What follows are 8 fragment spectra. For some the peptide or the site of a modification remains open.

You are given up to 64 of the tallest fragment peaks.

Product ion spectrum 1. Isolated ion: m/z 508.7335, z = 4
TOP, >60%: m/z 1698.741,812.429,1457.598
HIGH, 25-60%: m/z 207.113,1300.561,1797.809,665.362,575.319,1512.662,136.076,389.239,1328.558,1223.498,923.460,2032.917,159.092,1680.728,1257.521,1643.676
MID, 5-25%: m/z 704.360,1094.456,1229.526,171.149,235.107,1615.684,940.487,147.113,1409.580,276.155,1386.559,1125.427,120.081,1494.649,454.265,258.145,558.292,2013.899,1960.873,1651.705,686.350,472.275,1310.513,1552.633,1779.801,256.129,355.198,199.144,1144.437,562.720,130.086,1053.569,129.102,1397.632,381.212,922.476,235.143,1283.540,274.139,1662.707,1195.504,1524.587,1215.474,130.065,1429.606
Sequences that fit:
- AYVWDNNKDLAEWLEK, carrying a calcium ion in place of two protons (+37.947 Da) at an undetermined site (confidence 90%)
Protein: Acetyl-CoA carboxylase 1 (ACACA, Q13085) | Residues: 2261-2276 | Protein's organism: Homo sapiens | Measured neutral mass: 2030.905 Da
Peak identities: y1 (147.113), y2 (276.155), y3 (389.239), y4 (575.319), y5 (704.360), y11 (1397.632), y12 (1512.662), y13 (1698.741), y14 (1797.809), y15 (1960.873), b2 (235.107), b9 (1144.437), b10 (1257.521), b11 (1328.558), b12 (1457.598), b13 (1643.676), y1-H2O (129.102), y1-NH3 (130.086), y2-H2O (258.145), y4-NH3 (558.292), y5-H2O (686.350), y12-H2O (1494.649), y13-H2O (1680.728), y14-H2O (1779.801), a2 (207.113), a10 (1229.526), a11 (1300.561), a12 (1429.606), a13 (1615.684), immonium Y (136.076), immonium W (159.092)

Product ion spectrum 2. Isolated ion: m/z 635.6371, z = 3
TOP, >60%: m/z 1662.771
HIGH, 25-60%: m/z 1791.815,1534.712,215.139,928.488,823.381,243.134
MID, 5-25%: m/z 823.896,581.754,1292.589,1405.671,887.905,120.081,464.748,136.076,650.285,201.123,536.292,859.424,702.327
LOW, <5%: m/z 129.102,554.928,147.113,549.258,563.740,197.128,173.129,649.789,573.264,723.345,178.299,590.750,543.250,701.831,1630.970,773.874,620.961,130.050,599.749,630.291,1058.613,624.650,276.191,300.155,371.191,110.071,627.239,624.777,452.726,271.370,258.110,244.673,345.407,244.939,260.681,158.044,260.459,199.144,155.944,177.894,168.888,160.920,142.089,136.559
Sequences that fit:
- LEQELFSGGNTGINFEK plus a sodium ion in place of a proton (+21.982 Da), site not determined (confidence 40%)
Measured neutral mass: 1903.889 Da
Peak identities: y1 (147.113), y11 2+ (573.264), y12 (1292.589), y13 (1405.671), y14 (1534.712), y15 (1662.771), y15 3+ (554.928), y16 (1791.815), b2 (243.134), b3 (371.191), y1-H2O (129.102), y15-NH3 2+ (823.381), y16-NH3 2+ (887.905), a2 (215.139), internal-EQ (258.110), immonium F (120.081)

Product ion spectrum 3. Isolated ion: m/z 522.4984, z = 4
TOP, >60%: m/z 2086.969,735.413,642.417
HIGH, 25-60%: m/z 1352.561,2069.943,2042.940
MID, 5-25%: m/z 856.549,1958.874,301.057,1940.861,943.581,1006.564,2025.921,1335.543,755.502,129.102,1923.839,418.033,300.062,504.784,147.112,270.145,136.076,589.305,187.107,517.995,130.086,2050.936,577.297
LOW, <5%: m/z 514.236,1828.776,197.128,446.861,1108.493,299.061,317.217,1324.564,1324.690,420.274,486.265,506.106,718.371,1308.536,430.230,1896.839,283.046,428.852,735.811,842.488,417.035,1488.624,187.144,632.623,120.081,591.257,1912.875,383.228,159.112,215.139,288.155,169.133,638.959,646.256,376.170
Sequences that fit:
- KAGTQIENIDEDFRDGLK, carrying a calcium ion in place of two protons (+37.947 Da) at an undetermined site (confidence 40%)
Measured neutral mass: 2085.964 Da
Peak identities: y1 (147.112), y3 (317.217), y3 2+ (159.112), y6 (735.413), y12 (1488.624), y17 (1958.874), b5 (486.265), b10 (1108.493), b12 (1352.561), b17 (1940.861), y1-H2O (129.102), y1-NH3 (130.086), y12-H2O 2+ (735.811), b3-H2O 2+ (120.081), b12-NH3 (1335.543), b17-NH3 (1923.839), a12 (1324.564), a17 (1912.875), precursor-H2O 4+ (517.995), precursor (2086.969)

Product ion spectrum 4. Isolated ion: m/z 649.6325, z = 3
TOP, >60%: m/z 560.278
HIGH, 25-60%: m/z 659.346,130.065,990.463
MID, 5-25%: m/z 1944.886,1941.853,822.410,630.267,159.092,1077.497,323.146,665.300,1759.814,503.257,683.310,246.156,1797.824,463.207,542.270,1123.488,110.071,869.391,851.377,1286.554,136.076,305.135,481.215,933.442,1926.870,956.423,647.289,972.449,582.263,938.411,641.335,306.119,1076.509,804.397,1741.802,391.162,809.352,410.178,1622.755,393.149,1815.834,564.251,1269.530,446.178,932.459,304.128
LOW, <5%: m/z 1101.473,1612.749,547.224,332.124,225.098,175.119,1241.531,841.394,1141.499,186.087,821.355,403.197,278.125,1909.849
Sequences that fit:
- QNVTIMDHHSAAESFMK picked at isotope +1 (confidence 30%)
Measured neutral mass: 1945.876 Da (M+1 peak)
Peak identities: y11 2+ (630.267), b9 (1076.509), b10 2+ (582.263), y10-NH3 2+ (564.251), y11-H2O (1241.531), b2-H2O (225.098), immonium H (110.071)

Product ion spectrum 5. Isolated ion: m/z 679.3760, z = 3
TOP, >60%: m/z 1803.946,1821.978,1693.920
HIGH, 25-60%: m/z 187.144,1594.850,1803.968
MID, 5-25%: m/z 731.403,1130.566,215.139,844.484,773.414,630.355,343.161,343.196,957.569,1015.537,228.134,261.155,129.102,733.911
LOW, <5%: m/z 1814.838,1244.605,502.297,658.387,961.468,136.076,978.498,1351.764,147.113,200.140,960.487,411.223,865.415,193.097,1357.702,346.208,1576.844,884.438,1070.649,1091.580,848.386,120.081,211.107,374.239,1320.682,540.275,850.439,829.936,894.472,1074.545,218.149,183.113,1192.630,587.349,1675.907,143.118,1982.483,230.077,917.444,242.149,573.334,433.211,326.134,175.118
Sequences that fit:
- TIQVENSH(cam)LILTGAGALNK (confidence 70%)
Measured neutral mass: 2035.106 Da
Peak identities: y1 (147.113), y2 (261.155), y3 (374.239), y5 (502.297), y6 (573.334), y7 (630.355), y8 (731.403), y9 (844.484), y10 (957.569), y11 (1070.649), y13 (1351.764), y15 (1594.850), y16 (1693.920), y17 (1821.978), b2 (215.139), b3 (343.196), b9 2+ (540.275), b10 (1192.630), y1-H2O (129.102), y15-H2O (1576.844), y16-H2O (1675.907), y17-H2O (1803.968), a2 (187.144), internal-QV-CO (200.140), internal-QV (228.134), internal-IQ (242.149), internal-VEN (343.161)

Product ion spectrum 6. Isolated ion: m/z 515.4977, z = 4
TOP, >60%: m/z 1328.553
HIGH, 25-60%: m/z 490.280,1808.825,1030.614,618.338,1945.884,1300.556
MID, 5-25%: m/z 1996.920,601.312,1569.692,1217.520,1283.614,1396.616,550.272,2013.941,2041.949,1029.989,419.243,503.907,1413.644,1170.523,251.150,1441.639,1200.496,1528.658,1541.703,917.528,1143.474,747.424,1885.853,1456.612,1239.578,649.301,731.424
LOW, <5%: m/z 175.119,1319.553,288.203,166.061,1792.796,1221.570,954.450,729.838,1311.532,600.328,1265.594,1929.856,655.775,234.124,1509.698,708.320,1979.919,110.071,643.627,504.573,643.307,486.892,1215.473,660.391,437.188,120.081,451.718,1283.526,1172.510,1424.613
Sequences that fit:
- IHNANPELTDGQIQAMLR with a calcium ion in place of two protons (+37.947 Da) (unlocalised) (confidence 90%)
Protein: Acetyl-CoA carboxylase 1 (ACACA, Q13085) | Residues: 2232-2249 | Protein's organism: Homo sapiens | Measured neutral mass: 2057.962 Da
Peak identities: y1 (175.119), y2 (288.203), y3 (419.243), y4 (490.280), y5 (618.338), y6 (731.424), y10 (1170.523), y11 (1283.614), y13 (1509.698), y16 (1808.825), y17 (1945.884), y17 3+ (649.301), b2 (251.150), b5 (550.272), b10 (1143.474), b11 (1200.496), b12 (1328.553), b13 (1441.639), b14 (1569.692), y5-NH3 (601.312), y11-H2O (1265.594), b12-NH3 (1311.532), b12-H2O 2+ (655.775), b13-NH3 (1424.613), a12 (1300.556), a13 (1413.644), a14 (1541.703), precursor 2+ (1029.989), internal-HNAN (437.188), immonium H (110.071)

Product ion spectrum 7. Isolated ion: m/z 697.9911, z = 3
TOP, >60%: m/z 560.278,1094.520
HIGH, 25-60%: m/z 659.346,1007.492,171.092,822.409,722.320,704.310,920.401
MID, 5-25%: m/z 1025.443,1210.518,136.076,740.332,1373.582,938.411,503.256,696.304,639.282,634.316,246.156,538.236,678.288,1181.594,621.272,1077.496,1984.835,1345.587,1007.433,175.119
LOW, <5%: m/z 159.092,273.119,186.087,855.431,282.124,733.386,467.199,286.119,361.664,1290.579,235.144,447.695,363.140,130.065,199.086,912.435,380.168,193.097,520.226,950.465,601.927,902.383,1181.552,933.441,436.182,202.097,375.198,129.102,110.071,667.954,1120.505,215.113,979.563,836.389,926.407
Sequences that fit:
- GSP(ox)GKP(ox)GP(ox)QGSSGDP(ox)GPPGPP(ox)GK (confidence 10%)
- GSP(ox)GKP(ox)GP(ox)QGSSGDPGPP(ox)GPP(ox)GK (confidence 10%)
- GSP(ox)GKP(ox)GP(ox)QGSSGDP(ox)GPP(ox)GPPGK (confidence 10%)
Measured neutral mass: 2090.951 Da
Peak identities, assuming the first: y10 (950.465), y11 (1007.492), y12 (1094.520), y13 (1181.552), y1-H2O (129.102), y10-NH3 (933.441), y12-NH3 (1077.496), b9-H2O (836.389), internal-QGS (273.119)

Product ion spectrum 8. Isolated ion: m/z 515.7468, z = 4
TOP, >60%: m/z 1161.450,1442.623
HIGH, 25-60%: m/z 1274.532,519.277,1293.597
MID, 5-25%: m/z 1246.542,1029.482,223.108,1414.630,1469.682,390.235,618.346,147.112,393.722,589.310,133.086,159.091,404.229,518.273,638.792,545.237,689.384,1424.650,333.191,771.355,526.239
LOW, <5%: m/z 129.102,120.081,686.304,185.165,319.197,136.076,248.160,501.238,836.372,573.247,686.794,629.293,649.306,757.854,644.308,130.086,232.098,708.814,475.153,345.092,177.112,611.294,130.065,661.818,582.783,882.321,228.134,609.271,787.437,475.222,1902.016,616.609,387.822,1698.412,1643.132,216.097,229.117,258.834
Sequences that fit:
- LVSQDNFGFDLPAVEAATK with a calcium ion in place of two protons (+37.947 Da); the site is not settled (confidence 90%)
Protein: Spectrin beta chain, non-erythrocytic 1 (SPTBN1, Q01082) | Residues: 444-462 | Protein's organism: Homo sapiens | Measured neutral mass: 2058.958 Da
Peak identities: y1 (147.112), y2 (248.160), y3 (319.197), y4 (390.235), y5 (519.277), y6 (618.346), y7 (689.384), y8 2+ (393.722), b10 (1161.450), b11 (1274.532), b13 (1442.623), y1-H2O (129.102), y1-NH3 (130.086), b8-NH3 (882.321), a2 (185.165), a11 (1246.542), a13 (1414.630), internal-SQ (216.097), internal-DL (229.117), immonium F (120.081)

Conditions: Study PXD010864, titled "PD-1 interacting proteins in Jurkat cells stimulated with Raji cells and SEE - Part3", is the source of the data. Sample species: Homo sapiens. Affinity purification-mass spectrometry of Twin-Strep-tagged PD-1 expressed in Jurkat T cells to define the PD-1 interactome after contact with Raji B cells, with or without PD-L1 and the superantigen SEE. Cells were lysed before or 2 and 5 min after contact, with untagged PD-1 Jurkat cells as specificity controls, in three biological replicates. The runs here are peak lists from data-dependent runs used for spectral library building. The proteins had been digested by trypsin. Instrument: Orbitrap Fusion Lumos. Multiply charged fragments may be listed at their singly charged m/z, since the data were charge-deconvoluted.